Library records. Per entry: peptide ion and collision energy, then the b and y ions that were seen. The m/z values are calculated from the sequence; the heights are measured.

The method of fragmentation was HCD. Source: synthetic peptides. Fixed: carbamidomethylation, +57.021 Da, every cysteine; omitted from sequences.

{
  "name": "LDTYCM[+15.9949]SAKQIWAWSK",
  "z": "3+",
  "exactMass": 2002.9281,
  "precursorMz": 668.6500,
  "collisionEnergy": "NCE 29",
  "mz": [147.1128, 229.1183, 234.1448, 330.1660, 420.2242, 491.2613, 523.7927, 602.8273, 676.3450, 677.3406, 756.3604, 757.3444, 790.4246, 837.8920, 888.4158, 918.4832, 945.9293, 1046.5781],
  "intensity": [23, 72, 45, 14, 35, 36, 5, 9, 17, 53, 73, 28, 17, 52, 100, 20, 84, 9],
  "ion": ["y1", "b2", "y2", "b3", "y3", "y4", "y8²⁺", "y10²⁺", "y11²⁺", "y5", "y12²⁺", "b12²⁺", "y6", "y13²⁺", "y14²⁺", "y7", "y15²⁺", "y8"]
}

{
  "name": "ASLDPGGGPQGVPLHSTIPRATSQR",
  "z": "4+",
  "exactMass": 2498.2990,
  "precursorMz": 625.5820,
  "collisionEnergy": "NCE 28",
  "mz": [159.0764, 272.1605, 387.1874, 418.5618, 488.6074, 558.8096, 615.6745, 627.3391, 634.6816, 653.6888, 672.6960, 683.8811, 705.0469, 732.4075, 743.3892, 781.9417, 810.4525, 874.4818, 923.0081, 937.4374, 951.5189, 980.0296, 1008.5403],
  "intensity": [9, 1, 17, 1, 7, 5, 6, 4, 4, 5, 9, 1, 100, 43, 13, 2, 9, 1, 4, 1, 1, 1, 2],
  "ion": ["b2", "b3", "b4", "y11³⁺", "y13³⁺", "y10²⁺", "y17³⁺", "y11²⁺", "y18³⁺", "y19³⁺", "y20³⁺", "y12²⁺", "y21³⁺", "y13²⁺", "y22³⁺", "y14²⁺", "y15²⁺", "y16²⁺", "y17²⁺", "b11", "y18²⁺", "y19²⁺", "y20²⁺"]
}

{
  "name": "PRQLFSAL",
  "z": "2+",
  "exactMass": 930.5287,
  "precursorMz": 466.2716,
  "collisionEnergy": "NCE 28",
  "mz": [132.1019, 203.1390, 248.1555, 254.1611, 290.1711, 321.6897, 365.2057, 382.2197, 400.7243, 437.2395, 495.3038, 642.3722, 729.4042, 800.4413, 834.4832],
  "intensity": [73, 44, 5, 8, 9, 8, 29, 6, 15, 3, 35, 63, 74, 100, 4],
  "ion": ["y1", "y2", "b4²⁺", "b2", "y3", "b5²⁺", "b6²⁺", "b3", "b7²⁺", "y4", "b4", "b5", "b6", "b7", "y7"]
}

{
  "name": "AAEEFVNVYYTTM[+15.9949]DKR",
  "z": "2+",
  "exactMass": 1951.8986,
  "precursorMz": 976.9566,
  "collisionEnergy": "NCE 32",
  "mz": [143.0815, 175.1190, 272.1241, 303.2139, 401.1667, 418.2408, 548.2351, 565.2762, 647.3035, 653.8085, 666.3239, 761.3464, 767.3716, 776.8768, 841.3981, 860.4149, 905.9194, 930.4349, 941.4380, 1093.4983, 1192.5667, 1306.6096, 1388.6368, 1405.6780, 1552.7465, 1650.6992, 1681.7891],
  "intensity": [25, 21, 28, 71, 47, 5, 42, 7, 22, 4, 13, 18, 31, 10, 4, 24, 4, 50, 3, 100, 29, 81, 5, 31, 13, 3, 3],
  "ion": ["b2", "y1", "b3", "y2", "b4", "y3", "b5", "y4", "b6", "y10²⁺", "y5", "b7", "y6", "y12²⁺", "y13²⁺", "b8", "y14²⁺", "y7", "y15²⁺", "y8", "y9", "y10", "b12", "y11", "y12", "b14", "y13"]
}

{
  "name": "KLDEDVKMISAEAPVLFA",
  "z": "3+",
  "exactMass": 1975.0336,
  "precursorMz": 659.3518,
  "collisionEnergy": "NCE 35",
  "mz": [237.1234, 242.1863, 350.2074, 357.2133, 486.2558, 536.7890, 546.3286, 580.3050, 601.2828, 615.8235, 680.3448, 700.3512, 715.8634, 764.3898, 813.9240, 828.4462, 870.4661, 959.4866, 1072.5707, 1159.6028],
  "intensity": [100, 4, 4, 5, 3, 1, 1, 2, 6, 5, 12, 13, 36, 29, 27, 4, 5, 3, 5, 1],
  "ion": ["y2", "b2", "y3", "b3", "b4", "b9²⁺", "y5", "b10²⁺", "b5", "b11²⁺", "b12²⁺", "b6", "b13²⁺", "b14²⁺", "b15²⁺", "b7", "b16²⁺", "b8", "b9", "b10"]
}

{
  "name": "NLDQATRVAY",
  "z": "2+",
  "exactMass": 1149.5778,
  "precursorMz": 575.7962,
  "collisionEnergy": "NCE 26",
  "mz": [182.0812, 228.1343, 253.1183, 343.1612, 352.1867, 400.2065, 404.7192, 449.7407, 462.2327, 471.2198, 485.2592, 508.2878, 518.7747, 542.2569, 609.3355, 643.3046, 680.3726, 799.4057, 808.4312, 898.4741, 923.4581, 969.5112, 1036.5422],
  "intensity": [45, 100, 33, 21, 5, 45, 3, 32, 3, 6, 18, 13, 4, 7, 27, 1, 34, 12, 31, 16, 92, 14, 1],
  "ion": ["y1", "b2", "y2", "b3", "y3", "b7²⁺", "y7²⁺", "b8²⁺", "y8²⁺", "b4", "b9²⁺", "y4", "y9²⁺", "b5", "y5", "b6", "y6", "b7", "y7", "b8", "y8", "b9", "y9"]
}

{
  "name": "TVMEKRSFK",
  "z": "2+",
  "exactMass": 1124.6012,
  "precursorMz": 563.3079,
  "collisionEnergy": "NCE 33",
  "mz": [147.1128, 201.1234, 332.1638, 333.2083, 381.2133, 463.2498, 512.7841, 537.3143, 665.4093, 794.4519, 925.4924, 979.5030, 1024.5608],
  "intensity": [9, 34, 3, 2, 2, 43, 18, 11, 23, 29, 100, 3, 3],
  "ion": ["y1", "b2", "b3", "y5²⁺", "y3", "y7²⁺", "y8²⁺", "y4", "y5", "y6", "y7", "b8", "y8"]
}

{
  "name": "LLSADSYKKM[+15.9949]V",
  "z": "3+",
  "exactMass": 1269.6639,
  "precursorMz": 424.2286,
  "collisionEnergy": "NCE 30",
  "mz": [118.0863, 227.1754, 265.1216, 386.2071, 393.2166, 443.7206, 479.2391, 521.3116, 522.7551, 579.2972, 684.3749, 771.4069, 886.4339, 957.4710, 1044.5031],
  "intensity": [10, 16, 6, 11, 11, 21, 23, 8, 100, 25, 8, 10, 19, 7, 4],
  "ion": ["y1", "b2", "y2", "y6²⁺", "y3", "y7²⁺", "y8²⁺", "y4", "y9²⁺", "y10²⁺", "y5", "y6", "y7", "y8", "y9"]
}

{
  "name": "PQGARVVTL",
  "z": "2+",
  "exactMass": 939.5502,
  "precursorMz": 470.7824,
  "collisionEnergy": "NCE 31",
  "mz": [132.1019, 226.1186, 233.1496, 255.6428, 305.1770, 354.7112, 405.2350, 510.2783, 609.3467, 658.4246, 708.4152, 715.4461, 809.4628, 843.5047],
  "intensity": [10, 20, 14, 3, 5, 14, 10, 2, 6, 3, 13, 100, 4, 71],
  "ion": ["y1", "b2", "y2", "b5²⁺", "b6²⁺", "b7²⁺", "b8²⁺", "b5", "b6", "y6", "b7", "y7", "b8", "y8"]
}

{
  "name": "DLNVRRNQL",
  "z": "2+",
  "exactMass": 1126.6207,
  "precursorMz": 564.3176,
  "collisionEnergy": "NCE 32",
  "mz": [132.1019, 229.1183, 343.1612, 377.7196, 393.2407, 434.7410, 450.2621, 498.7703, 506.8042, 530.3045, 598.3307, 754.4318],
  "intensity": [2, 11, 7, 3, 3, 9, 27, 7, 100, 6, 2, 1],
  "ion": ["y1", "b2", "b3", "b6²⁺", "y6²⁺", "b7²⁺", "y7²⁺", "b8²⁺", "y8²⁺", "y4", "b5", "b6"]
}

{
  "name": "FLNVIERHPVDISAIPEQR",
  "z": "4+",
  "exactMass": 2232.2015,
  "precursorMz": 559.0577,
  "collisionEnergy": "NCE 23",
  "mz": [265.1401, 303.1775, 321.6821, 432.2201, 529.2729, 603.3431, 642.3569, 660.8566, 717.3986, 760.9146, 796.4332, 852.9752, 1009.5578],
  "intensity": [61, 5, 2, 5, 100, 2, 1, 4, 7, 13, 92, 21, 1],
  "ion": ["y4²⁺", "y2", "y5²⁺", "y3", "y4", "b10²⁺", "y5", "b11²⁺", "b12²⁺", "b13²⁺", "b14²⁺", "b15²⁺", "b8"]
}